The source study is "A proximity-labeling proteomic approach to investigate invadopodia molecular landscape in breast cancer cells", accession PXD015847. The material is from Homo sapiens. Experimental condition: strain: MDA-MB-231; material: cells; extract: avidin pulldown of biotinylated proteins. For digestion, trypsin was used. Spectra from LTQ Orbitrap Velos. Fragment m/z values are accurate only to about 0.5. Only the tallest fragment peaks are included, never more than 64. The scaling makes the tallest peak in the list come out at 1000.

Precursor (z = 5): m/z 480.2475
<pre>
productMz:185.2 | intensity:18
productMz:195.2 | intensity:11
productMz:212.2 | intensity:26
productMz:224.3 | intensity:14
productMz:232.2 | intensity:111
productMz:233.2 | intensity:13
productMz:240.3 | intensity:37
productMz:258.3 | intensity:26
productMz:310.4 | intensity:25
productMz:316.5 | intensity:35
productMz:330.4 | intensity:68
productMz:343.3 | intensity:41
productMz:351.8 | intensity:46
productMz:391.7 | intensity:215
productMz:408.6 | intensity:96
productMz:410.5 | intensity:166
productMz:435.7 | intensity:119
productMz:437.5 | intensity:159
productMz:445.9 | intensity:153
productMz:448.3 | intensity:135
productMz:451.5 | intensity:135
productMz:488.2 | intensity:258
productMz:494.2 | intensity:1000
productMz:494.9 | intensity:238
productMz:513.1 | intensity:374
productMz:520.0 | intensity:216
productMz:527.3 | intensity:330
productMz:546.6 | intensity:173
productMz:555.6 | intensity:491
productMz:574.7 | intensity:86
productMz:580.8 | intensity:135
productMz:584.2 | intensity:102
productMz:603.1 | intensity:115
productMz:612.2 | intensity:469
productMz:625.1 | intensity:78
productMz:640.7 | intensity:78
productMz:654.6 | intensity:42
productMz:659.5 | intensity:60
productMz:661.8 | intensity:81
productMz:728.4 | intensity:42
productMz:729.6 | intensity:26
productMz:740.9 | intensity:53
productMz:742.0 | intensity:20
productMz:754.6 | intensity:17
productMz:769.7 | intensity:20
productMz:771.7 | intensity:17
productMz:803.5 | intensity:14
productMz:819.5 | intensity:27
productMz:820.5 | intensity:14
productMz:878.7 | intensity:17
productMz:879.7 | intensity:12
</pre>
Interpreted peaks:
232.2,y2
520.0,y9++
555.6,y10++
612.2,y11++
408.6,y11+++
661.8,y12++
494.2,y14+++
448.3,b3
819.5,b6
410.5,b6++
488.2,b8++ or y14-H2O+++
527.3,y15+++ or b4-H2O
820.5,b6 13C
Likeliest peptide: [+57.0215]-FKDPNC[+57.0215]VGTVLASRPHTLDGR (uncertain); alternatively FKD[+57.0215]PNC[+57.0215]VGTVLASRPHTLDGR (outside chance); alternatively FK[+57.0215]DPNC[+57.0215]VGTVLASRPHTLDGR (outside chance)
Same sequence; the site is what is uncertain.
Measured neutral mass: 2396.201 Da